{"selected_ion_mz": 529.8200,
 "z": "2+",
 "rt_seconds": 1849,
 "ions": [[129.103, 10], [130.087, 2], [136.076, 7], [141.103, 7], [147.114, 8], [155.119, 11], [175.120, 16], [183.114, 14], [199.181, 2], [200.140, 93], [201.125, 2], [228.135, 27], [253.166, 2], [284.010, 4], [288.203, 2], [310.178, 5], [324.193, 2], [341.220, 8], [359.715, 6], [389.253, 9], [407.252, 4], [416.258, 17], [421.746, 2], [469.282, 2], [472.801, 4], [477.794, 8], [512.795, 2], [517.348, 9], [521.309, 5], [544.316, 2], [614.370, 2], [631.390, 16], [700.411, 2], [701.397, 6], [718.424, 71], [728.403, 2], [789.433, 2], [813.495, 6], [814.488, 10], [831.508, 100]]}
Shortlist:
  NILSNKTLR [0.99]
Chemical formula: C45H83N15O14
Calculated monoisotopic mass: 1057.6244 Da
Explained intensity: 85%
Backbone bonds with an ion: 8 of 8
Protein match: Protein-arginine deiminase type-4 (PADI4, Q9UM07)
Location: 528-536
Assigned peaks: 175.120 -> y1; 288.203 -> y2; 389.253 -> y3; 517.348 -> y4; 631.390 -> y5; 718.424 -> y6; 359.715 -> y6(2+); 831.508 -> y7; 416.258 -> y7(2+); 472.801 -> y8(2+); 228.135 -> b2; 341.220 -> b3; 614.370 -> y5-NH3; 700.411 -> y6-H2O; 701.397 -> y6-NH3; 813.495 -> y7-H2O; 814.488 -> y7-NH3; 407.252 -> y7-H2O(2+); 324.193 -> b3-NH3; 200.140 -> a2; 521.309 -> precursor-NH3(2+); 183.114 -> int. LS-H2O; 201.125 -> int. LS

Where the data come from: Sample: Homo sapiens. Digest: trypsin. Fragmentation = HCD.